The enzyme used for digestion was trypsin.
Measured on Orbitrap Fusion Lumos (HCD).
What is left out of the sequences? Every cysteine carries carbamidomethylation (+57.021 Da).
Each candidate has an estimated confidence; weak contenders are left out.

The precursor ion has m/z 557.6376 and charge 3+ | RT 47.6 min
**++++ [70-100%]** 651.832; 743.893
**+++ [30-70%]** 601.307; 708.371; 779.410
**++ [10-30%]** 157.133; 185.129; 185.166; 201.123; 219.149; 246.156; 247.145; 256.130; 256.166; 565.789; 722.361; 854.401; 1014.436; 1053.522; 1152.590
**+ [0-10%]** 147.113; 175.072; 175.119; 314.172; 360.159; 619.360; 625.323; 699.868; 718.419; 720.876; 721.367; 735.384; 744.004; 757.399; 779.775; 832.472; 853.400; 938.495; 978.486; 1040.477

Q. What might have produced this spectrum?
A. LAALTAGGRVEWAEAR
Certainty: 99%

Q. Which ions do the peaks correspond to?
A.
- 157.133: a_2
- 175.119: y_1
- 185.129: b_2
- 246.156: y_2
- 256.166: b_3
- 565.789: y_10^2+
- 601.307: y_11^2+
- 651.832: y_12^2+
- 708.371: y_13^2+
- 735.384: y_14-17^2+
- 743.893: y_14^2+
- 779.410: y_15^2+